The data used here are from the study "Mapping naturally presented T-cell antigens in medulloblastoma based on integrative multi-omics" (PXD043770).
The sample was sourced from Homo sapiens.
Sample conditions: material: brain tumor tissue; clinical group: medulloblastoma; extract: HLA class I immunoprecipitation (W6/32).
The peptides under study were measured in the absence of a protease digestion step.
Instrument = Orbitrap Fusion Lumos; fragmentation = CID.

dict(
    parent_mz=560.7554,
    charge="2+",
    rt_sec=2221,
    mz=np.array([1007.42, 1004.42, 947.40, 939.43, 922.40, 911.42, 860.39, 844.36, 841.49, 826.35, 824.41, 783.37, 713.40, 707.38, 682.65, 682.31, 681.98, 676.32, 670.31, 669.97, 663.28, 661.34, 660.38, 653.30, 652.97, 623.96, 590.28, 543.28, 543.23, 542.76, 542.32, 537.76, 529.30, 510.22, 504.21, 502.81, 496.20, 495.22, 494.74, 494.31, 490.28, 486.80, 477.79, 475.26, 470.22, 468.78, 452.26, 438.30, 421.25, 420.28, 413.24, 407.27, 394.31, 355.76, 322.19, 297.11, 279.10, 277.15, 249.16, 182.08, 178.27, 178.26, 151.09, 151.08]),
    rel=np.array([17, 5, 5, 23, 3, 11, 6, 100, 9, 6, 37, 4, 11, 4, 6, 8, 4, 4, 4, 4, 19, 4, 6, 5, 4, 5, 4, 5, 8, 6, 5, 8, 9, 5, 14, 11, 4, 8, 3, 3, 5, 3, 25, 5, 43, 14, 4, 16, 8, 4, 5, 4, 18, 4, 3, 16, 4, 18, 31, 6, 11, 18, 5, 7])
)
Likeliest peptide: IYGRNGYDY (confident)
Chemical formula: C51H69N13O16
From protein: Serine/arginine-rich splicing factor 9 (SRSF9, Q13242)
Position in protein: 69-77
Stretches of unproven order: G3-R4, N5-G6
Labelled peaks: 182.08 (y1), 249.16 (a2), 277.15 (b2), 279.10 (y2-H2O), 297.11 (y2), 470.22 (b8^2+), 490.28 (b4), 504.21 (y8^2+), 661.34 (b6), 824.41 (b7), 826.35 (y7-H2O), 844.36 (y7), 922.40 (b8-NH3), 939.43 (b8), 1007.42 (y8)